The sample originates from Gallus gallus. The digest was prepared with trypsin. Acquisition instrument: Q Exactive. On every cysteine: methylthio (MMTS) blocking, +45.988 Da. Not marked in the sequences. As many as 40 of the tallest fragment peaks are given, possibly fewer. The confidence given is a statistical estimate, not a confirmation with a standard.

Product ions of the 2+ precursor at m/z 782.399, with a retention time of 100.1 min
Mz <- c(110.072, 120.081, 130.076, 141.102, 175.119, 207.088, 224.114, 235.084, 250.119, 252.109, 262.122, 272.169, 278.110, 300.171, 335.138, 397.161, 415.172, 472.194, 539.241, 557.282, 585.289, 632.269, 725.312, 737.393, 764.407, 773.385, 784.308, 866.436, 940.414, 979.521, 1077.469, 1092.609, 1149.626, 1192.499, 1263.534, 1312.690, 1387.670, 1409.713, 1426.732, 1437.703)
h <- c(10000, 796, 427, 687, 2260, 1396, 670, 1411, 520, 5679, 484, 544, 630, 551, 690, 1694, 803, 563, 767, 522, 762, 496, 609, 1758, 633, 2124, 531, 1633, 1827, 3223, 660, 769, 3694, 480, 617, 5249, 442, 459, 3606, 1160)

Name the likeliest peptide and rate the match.
HNYGILESFTVQR
Match probability: 99%
Also possible: none in contention

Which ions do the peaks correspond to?
- 110.07: Imm-H
- 120.08: Imm-F
- 175.12: y1+
- 224.11: a2+
- 235.08: b2-NH3+
- 252.11: b2+
- 397.16: b3-H2O+
- 415.17: b3+
- 472.19: b4+
- 737.39: y6+
- 866.44: y7+
- 979.52: y8+
- 1092.61: y9+
- 1149.63: y10+
- 1312.69: y11+
- 1409.71: y12-NH3+
- 1426.73: y12+